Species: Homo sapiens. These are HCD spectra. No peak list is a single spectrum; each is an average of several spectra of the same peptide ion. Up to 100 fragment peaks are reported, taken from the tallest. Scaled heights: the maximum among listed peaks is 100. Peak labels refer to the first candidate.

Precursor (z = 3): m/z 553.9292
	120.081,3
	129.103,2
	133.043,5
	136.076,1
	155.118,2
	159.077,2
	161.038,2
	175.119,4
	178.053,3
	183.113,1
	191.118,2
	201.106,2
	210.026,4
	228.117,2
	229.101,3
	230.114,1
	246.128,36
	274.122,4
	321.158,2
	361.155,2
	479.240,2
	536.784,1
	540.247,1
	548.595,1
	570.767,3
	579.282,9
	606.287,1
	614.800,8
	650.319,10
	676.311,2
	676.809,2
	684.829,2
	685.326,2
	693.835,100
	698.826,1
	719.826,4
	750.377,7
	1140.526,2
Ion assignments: 693.835 (y_12++), 246.128 (a_2+), 650.319 (y_11++), 579.282 (y_9++), 614.800 (y_10++), 750.377 (y_13++), 133.043 (a_1+), 274.122 (b_2+), 175.119 (y_1+), 570.767 (y_9-NH3++), 685.326 (y_12-NH3++), 1140.526 (y_9-NH3+), 361.155 (b_3+), 684.829 (y_12-H2O++), 321.158 (y_2-NH3+), 159.077 (SA internal), 136.076 (immonium Y), 230.114 (SAA internal), 606.287 (y_10-NH3++)
Rank 1: C[+57.0215]ISAAPYRGVSC[+57.0215]YR (0.90)
Formula: C70H110N22O21S2
Intensity explained: 84%
Residues the ladder does not order: P6-Y13